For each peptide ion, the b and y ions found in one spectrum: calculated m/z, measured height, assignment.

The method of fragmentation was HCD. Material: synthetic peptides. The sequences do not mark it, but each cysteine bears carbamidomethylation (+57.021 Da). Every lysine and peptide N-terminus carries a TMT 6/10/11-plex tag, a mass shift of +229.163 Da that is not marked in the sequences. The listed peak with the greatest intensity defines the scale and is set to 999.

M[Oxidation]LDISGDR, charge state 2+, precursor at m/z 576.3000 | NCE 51
175.119 -> 999 (y1)
290.146 -> 40 (y2)
347.167 -> 140 (y3)
377.206 -> 50 (b1)
434.199 -> 110 (y4)
490.290 -> 10 (b2)
547.283 -> 500 (y5)
605.317 -> 50 (b3)
662.310 -> 90 (y6)
775.394 -> 50 (y7)

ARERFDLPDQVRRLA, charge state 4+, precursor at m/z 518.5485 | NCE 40
203.139 -> 20 (y2)
229.158 -> 30 (b2++)
293.679 -> 10 (b3++)
301.207 -> 50 (b1)
307.708 -> 20 (y5++)
335.521 -> 659 (b6+++)
359.240 -> 50 (y3)
371.738 -> 999 (y6++)
373.215 -> 40 (b7+++)
405.566 -> 30 (b8+++)
429.251 -> 20 (y7++)
443.914 -> 250 (y11+++)
445.264 -> 40 (b5++)
457.308 -> 20 (b2)
477.778 -> 120 (y8++)
486.595 -> 40 (b10+++)
495.948 -> 60 (y12+++)
502.777 -> 589 (b6++)
534.320 -> 440 (y9++)
538.962 -> 20 (y13+++)
559.319 -> 60 (b7++)
571.651 -> 40 (b12+++)
586.351 -> 20 (b3)
591.833 -> 70 (y10++)
607.846 -> 30 (b8++)
665.367 -> 400 (y11++)
729.389 -> 30 (b10++)
742.468 -> 20 (y6)

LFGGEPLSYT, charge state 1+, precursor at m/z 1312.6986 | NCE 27
343.254 -> 160 (b1)
490.323 -> 200 (b2)
547.344 -> 90 (b3)
580.298 -> 130 (y5)
604.366 -> 80 (b4)
733.408 -> 999 (b5)
830.461 -> 70 (b6)
943.545 -> 190 (b7)
970.452 -> 30 (y9)
1030.577 -> 140 (b8)
1193.640 -> 50 (b9)

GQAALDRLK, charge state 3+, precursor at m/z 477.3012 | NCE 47
287.192 -> 240 (b1)
323.234 -> 250 (y3++)
376.276 -> 679 (y1)
380.748 -> 20 (y4++)
415.250 -> 849 (b2)
437.290 -> 30 (y5++)
471.272 -> 60 (b7++)
472.808 -> 30 (y6++)
486.287 -> 999 (b3)
489.360 -> 440 (y2)
508.327 -> 40 (y7++)
557.324 -> 669 (b4)
645.461 -> 30 (y3)
670.409 -> 100 (b5)
785.435 -> 210 (b6)
944.609 -> 20 (y6)